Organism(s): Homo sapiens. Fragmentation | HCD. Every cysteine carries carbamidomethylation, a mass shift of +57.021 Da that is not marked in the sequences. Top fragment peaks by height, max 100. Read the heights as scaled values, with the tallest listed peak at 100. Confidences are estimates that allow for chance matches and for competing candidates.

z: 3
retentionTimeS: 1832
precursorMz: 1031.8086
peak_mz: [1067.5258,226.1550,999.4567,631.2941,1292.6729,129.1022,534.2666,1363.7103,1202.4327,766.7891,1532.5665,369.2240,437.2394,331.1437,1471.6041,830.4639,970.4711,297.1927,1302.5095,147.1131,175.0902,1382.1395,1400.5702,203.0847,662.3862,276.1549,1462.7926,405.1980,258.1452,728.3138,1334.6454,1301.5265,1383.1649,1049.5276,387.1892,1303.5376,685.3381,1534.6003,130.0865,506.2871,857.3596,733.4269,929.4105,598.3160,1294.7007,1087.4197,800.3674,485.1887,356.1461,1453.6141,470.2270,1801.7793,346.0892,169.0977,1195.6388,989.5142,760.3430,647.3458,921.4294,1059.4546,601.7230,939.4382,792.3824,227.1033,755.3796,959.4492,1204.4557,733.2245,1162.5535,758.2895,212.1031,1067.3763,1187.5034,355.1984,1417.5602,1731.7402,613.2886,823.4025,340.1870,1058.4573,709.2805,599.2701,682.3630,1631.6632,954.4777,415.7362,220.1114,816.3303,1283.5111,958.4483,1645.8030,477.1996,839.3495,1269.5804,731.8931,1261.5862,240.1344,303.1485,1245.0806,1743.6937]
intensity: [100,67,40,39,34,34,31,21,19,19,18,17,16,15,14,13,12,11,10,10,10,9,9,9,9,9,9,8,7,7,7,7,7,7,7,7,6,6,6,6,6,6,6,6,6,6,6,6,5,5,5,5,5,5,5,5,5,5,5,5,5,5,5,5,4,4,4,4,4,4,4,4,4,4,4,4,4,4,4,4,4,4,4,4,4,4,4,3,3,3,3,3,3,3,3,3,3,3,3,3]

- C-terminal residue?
  Lysine (K)

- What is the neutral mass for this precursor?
  The value is 3092.404 Da, the product of (m/z − 1.00728) and 3.

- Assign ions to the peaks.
  147.1131 y1 +K | 276.1549 y2 +E | 405.1980 y3 +E | 631.2941 y5 +PE | 760.3430 y6 +E | 970.4711 y8 +PI | 1067.5258 y9 +P | 534.2666 y9++ | 1195.6388 y10 +K | 598.3160 y10++ | 1292.6729 y11 +P | 1363.7103 y12 +A | 682.3630 y12++ | 1462.7926 y13 +V | 731.8931 y13++ | 1269.5804 y22++ | 1382.1395 y24++ +PK | 203.0847 b2 +MA | 331.1437 b3 +Q | 685.3381 b6 +PKE | 800.3674 b7 +D | 929.4105 b8 +E | 1058.4573 b9 +E | 1187.5034 b10 +E | 1302.5095 b11 +D | 1417.5602 b12 +D | 709.2805 b12++ | 1532.5665 b13 +D | 766.7891 b13++ | 1631.6632 b14 +V | 816.3303 b14++ | 1801.7793 b16 +VA | 129.1022 y1-H2O | 130.0865 y1-NH3 | 258.1452 y2-H2O | 387.1892 y3-H2O | 613.2886 y5-H2O | 1049.5276 y9-H2O | 758.2895 b13-NH3++ | 857.3596 b15-NH3++ | 175.0902 a2 | 303.1485 a3 | 169.0977 int AP | 226.1550 int PK | 227.1033 int EP | 297.1927 int APK | 340.1870 int PIE | 346.0892 int DDD | 355.1984 int PKE | 356.1461 int EPE | 437.2394 int PPIE | 470.2270 int PKED | 485.1887 int EPEE | 599.2701 int PKEDE | 662.3862 int PKPPIE | 728.3138 int PKEDEE | 1059.4546 b9 M+1

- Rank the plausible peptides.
  1) MAQPKEDEEEDDDVVAPKPPIEPEEEK | confident

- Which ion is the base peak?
  m/z 1067.5258, ion y9, the last 9 residues (PPIEPEEEK), charge 1+.

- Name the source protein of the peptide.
  Cytoplasmic dynein 1 intermediate chain 2 (DYNC1I2, Q13409), residues 165 to 191.

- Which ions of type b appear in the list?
  b2, b3, b6, b7, b8, b9, b10, b11, b12, b13, b14 and b16.